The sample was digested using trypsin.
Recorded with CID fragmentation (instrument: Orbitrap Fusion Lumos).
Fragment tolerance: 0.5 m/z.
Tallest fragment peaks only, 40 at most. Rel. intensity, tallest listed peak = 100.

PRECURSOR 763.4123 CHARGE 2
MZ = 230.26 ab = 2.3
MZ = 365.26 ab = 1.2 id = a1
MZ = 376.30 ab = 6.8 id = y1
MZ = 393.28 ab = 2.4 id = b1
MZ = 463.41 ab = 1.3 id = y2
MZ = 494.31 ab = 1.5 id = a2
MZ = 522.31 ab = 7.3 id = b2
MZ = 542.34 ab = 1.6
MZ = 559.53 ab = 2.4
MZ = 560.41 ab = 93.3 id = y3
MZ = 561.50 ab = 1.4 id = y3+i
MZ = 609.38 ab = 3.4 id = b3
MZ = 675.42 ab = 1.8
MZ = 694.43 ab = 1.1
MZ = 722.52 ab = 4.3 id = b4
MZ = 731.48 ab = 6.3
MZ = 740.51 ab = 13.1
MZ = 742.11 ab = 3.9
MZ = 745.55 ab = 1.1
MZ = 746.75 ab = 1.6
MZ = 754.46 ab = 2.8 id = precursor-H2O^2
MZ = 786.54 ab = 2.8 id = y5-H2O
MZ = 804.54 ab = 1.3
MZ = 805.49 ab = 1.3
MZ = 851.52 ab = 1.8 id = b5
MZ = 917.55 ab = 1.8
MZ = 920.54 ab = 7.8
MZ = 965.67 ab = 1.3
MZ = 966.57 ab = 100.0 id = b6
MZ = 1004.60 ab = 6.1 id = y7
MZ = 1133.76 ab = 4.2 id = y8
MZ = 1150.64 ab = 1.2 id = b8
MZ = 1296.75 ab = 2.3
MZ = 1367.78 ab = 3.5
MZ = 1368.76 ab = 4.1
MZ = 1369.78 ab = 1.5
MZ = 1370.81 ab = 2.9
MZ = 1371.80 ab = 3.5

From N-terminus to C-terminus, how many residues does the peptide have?
9 residues in total.

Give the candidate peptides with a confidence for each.
[+229.1629]-YESLT[+27.9949]DPSK[+229.1629]
Reliability: high, 90%
Other contenders: none

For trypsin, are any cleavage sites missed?
Missed cleavages: none.

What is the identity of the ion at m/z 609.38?
m/z 609.38 is labelled b3, which refers to the first 3 residues (YES), charge 1+.

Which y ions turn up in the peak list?
y1, y2, y3, y7 and y8.

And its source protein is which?
Heat shock protein HSP 90-alpha A2 (HSP90AA2P, Q14568), residues 61 to 69; the same sequence is also encoded elsewhere (other genes: 5).